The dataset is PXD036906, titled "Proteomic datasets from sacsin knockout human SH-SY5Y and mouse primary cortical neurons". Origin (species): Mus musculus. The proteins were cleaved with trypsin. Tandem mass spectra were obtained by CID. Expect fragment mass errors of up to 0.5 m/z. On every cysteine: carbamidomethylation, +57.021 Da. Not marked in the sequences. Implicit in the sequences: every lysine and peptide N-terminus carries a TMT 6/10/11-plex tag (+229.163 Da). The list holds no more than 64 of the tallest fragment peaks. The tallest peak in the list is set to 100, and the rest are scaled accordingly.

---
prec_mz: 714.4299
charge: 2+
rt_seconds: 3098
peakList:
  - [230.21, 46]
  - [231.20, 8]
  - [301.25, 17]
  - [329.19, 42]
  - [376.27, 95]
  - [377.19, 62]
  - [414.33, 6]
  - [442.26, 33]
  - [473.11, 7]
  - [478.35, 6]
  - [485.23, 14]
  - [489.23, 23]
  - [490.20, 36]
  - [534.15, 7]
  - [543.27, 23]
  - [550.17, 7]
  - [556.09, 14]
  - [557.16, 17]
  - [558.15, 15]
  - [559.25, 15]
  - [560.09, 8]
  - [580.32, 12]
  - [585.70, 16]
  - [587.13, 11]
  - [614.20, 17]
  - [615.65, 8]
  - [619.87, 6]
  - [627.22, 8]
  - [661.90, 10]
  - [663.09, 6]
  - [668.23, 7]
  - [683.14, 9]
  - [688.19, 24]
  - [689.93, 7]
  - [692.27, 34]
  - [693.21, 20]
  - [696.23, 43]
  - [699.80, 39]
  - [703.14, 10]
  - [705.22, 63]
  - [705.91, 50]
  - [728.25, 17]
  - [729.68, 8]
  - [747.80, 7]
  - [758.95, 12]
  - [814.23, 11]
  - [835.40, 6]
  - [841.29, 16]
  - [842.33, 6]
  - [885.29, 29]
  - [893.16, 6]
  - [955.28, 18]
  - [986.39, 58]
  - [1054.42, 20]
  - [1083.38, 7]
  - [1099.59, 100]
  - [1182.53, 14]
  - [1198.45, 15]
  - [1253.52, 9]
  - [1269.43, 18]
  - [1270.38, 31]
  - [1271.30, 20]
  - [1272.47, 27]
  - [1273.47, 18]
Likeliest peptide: VLTANLNVQAR
ID confidence: 0.99
PTMs: only the fixed ones
Elemental formula: C59[13C]4H111N18[15N]O18
Calculated monoisotopic mass: 1426.8459 Da
Intensity explained: 38%
Backbone bonds with an ion: 10 of 10
Protein: BTB/POZ domain-containing protein 8 (Btbd8, D3YUB6)
Protein positions: 685-695
Measured neutral mass: 1426.845 Da
Assigned peaks: y10 1099.59; precursor-H2O 2+ 705.22; y9 986.39; b1 329.19; b2 442.26; y8 885.29; b3 543.27; b8 1054.42; b7 955.28; a1 301.25; b5 728.25; b4 614.20; b6 841.29; b9 1182.53; y7 814.23; y5 587.13; b10 1253.52; y10 2+ 550.17; y4 473.11; b6 13C 842.33; a2 414.33